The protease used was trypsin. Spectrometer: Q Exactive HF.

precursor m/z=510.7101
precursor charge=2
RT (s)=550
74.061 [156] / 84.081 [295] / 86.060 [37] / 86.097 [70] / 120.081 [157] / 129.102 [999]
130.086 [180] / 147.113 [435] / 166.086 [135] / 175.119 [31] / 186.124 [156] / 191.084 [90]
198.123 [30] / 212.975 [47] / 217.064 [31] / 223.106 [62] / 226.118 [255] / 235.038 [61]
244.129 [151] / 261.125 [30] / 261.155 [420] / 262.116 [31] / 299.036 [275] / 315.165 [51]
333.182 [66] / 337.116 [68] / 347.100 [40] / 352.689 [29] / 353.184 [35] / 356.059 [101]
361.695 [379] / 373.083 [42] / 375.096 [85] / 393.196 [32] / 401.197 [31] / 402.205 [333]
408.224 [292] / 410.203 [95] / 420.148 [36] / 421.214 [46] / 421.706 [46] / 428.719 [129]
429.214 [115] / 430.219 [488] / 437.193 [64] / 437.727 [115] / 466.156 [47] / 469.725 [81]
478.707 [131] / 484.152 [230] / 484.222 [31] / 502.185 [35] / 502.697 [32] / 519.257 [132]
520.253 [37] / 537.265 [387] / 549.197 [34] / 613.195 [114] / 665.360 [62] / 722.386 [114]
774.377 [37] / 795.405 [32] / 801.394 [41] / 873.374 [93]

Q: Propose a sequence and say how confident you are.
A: M[Oxidation]C[Trioxidation]GKEFNK (very likely, 90%)

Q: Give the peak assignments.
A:
* 129.102 = y1-H2O
* 147.113 = y1
* 261.155 = y2
* 537.265 = y4
* 361.695 = y6 2+
* 84.081 = immonium K-NH3
* 408.224 = y3
* 299.036 = b2
* 484.152 = b4
* 130.086 = y1-NH3
* 120.081 = immonium F
* 186.124 = internal-GK
* 244.129 = y2-NH3
* 519.257 = y4-H2O
* 478.707 = parent-CH4SO 2+
* 722.386 = y6
* 613.195 = b5
* 356.059 = b3
* 873.374 = y7
* 337.116 = internal-C[Trioxidation]GK
* 333.182 = y5 2+
* 437.193 = y7 2+
* 665.360 = y5
* 235.038 = b2-CH4SO
* 315.165 = internal-GKE
* 466.156 = internal-C[Trioxidation]GKE
* 353.184 = y6-NH3 2+
* 549.197 = b5-CH4SO
* 262.116 = internal-FN
* 352.689 = y6-H2O 2+

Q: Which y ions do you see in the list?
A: y1, y2, y3, y4, y5, y6 and y7.

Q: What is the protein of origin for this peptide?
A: Calbindin (CALB1, P04467), residues 186 to 193.

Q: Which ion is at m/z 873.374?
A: m/z 873.374 = y7; the last 7 residues (CGKEFNK), charge 1+.

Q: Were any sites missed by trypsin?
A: The peptide has 1, after K4.